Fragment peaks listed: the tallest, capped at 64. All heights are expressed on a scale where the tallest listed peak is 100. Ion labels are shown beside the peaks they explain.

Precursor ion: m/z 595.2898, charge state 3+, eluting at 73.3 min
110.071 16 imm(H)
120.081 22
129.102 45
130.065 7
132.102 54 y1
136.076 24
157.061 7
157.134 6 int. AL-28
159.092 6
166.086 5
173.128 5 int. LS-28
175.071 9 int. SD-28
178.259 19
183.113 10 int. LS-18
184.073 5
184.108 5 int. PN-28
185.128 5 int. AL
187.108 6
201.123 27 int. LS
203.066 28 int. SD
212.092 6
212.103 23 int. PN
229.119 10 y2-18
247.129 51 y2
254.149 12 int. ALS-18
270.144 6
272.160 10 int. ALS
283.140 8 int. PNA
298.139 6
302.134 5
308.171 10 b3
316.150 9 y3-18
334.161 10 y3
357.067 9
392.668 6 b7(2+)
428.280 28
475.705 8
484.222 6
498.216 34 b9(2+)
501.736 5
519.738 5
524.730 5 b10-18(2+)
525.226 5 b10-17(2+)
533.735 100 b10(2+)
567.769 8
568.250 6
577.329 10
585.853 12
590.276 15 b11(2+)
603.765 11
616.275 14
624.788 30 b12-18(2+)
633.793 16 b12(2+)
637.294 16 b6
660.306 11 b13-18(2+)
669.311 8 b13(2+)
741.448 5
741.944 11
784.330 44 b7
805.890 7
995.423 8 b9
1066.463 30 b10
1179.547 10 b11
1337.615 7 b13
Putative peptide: VAHVDDM[+15.9949]PNALSALSDL
Assignment confidence: 99%
Molecular formula: C75H122N20O28S | Precursor error: +1.0 ppm | Bonds covered: 11 of 16 | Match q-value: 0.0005 | From protein: Hemoglobin subunit alpha (HBA1, P69905) | Residues: 71-87 | Protein's organism: Homo sapiens | Neutral mass: 1782.848 Da | Order not fixed by the main ion series: V1-H3, V4-D6, P8-N9

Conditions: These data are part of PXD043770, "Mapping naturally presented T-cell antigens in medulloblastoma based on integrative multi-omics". Organism(s): Homo sapiens. Sample details: material: brain tumor tissue; clinical group: medulloblastoma; extract: HLA class II immunoprecipitation (Tü39 and L243). Sample preparation did not include digestion with a protease. Instrument used: Orbitrap Fusion Lumos. Fragmentation used: HCD.